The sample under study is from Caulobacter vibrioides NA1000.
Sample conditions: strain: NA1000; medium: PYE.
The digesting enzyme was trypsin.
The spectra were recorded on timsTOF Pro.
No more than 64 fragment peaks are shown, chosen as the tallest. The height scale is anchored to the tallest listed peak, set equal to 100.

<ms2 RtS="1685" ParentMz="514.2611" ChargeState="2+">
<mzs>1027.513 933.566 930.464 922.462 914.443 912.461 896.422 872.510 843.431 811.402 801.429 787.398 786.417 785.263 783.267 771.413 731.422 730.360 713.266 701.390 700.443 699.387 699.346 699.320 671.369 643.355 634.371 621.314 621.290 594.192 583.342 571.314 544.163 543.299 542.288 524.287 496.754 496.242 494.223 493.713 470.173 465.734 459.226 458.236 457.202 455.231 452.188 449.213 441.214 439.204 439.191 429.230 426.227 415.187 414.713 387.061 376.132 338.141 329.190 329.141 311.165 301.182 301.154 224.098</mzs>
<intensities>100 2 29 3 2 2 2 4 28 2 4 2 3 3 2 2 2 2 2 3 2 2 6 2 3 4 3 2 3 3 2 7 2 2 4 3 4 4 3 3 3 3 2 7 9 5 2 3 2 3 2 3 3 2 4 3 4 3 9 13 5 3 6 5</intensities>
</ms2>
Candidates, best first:
#1 PSGSGAIEPGR (confidence 0.99)
Bonds covered: 7 of 10 | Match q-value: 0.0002 | Organism: Caulobacter vibrioides | Peptide ends: one end was not made by the enzyme | Order not fixed by the main ion series: G5-A6, P9-R11
Fragment ions:
m/z 1027.513: p
m/z 930.464: y10
m/z 843.431: y9
m/z 329.141: b4
m/z 457.202: b6
m/z 329.190: y3
m/z 571.314: y5
m/z 458.236: y4
m/z 465.734: y10 2+
m/z 786.417: y8
m/z 699.320: b8
m/z 912.461: y10-H2O
m/z 699.387: y7
m/z 441.214: y4-NH3
m/z 439.191: b6-H2O